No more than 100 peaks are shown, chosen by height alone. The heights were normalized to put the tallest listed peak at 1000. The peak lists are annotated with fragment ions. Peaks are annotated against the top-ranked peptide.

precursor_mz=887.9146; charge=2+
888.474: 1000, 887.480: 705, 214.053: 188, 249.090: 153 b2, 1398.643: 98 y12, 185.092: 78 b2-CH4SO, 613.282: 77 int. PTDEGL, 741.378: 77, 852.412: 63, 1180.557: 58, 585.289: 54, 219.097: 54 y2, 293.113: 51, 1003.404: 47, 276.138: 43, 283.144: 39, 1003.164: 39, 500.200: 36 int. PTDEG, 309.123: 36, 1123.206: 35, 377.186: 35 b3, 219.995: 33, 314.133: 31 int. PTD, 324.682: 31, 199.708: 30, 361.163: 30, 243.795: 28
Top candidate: TM[+15.9949]KPTDEGLKEYFAE [uncertain]
Measured neutral mass: 1773.815 Da

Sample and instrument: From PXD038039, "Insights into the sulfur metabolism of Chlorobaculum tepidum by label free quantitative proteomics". Organism of origin: Chlorobaculum tepidum TLS. Experimental condition: material: whole cell lysate; time: 40 hours post incubation. Enzyme used for proteolysis: trypsin. The technique used to fragment the peptides was HCD.